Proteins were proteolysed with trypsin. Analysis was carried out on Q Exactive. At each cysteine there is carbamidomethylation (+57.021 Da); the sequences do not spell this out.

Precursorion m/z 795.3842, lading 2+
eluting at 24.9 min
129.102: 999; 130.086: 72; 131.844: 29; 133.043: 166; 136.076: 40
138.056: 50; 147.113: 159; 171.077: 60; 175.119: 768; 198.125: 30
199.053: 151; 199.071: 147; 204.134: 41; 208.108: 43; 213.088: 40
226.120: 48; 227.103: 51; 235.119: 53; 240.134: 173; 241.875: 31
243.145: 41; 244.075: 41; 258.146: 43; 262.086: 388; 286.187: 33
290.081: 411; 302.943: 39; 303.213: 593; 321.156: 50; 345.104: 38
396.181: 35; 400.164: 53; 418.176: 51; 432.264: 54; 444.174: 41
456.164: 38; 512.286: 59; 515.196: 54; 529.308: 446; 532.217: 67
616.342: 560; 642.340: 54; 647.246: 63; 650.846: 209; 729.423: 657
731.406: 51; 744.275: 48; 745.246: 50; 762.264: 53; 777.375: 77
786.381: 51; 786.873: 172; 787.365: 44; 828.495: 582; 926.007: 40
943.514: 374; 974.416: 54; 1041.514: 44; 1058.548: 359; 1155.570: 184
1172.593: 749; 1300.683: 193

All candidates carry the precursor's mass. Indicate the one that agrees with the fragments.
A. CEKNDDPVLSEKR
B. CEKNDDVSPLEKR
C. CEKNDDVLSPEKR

The answer is CEKNDDVLSPEKR, option C.

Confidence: 0.99
Marked peaks:
y(1)	175.119
y(2)	303.213
y(4)	529.308
y(5)	616.342
y(6)	729.423
y(7)	828.495
y(8)	943.514
y(9)	1058.548
y(10)	1172.593
y(11)	1300.683
y(11)^2	650.846
b(2)	290.081
b(3)	418.176
b(4)	532.217
b(5)	647.246
b(6)	762.264
b(8)	974.416
y(2)-NH3	286.187
y(4)-NH3	512.286
y(9)-NH3	1041.514
y(10)-NH3	1155.570
y(11)-NH3^2	642.340
b(3)-H2O	400.164
b(4)-NH3	515.196
b(6)-NH3	745.246
a(1)	133.043
a(2)	262.086
precursor-H2O^2	786.381
precursor-NH3^2	786.873
PE internal	227.103
EK-H2O internal	240.134
KN internal	243.145
EK internal	258.146
NDD internal	345.104
NDDV internal	444.174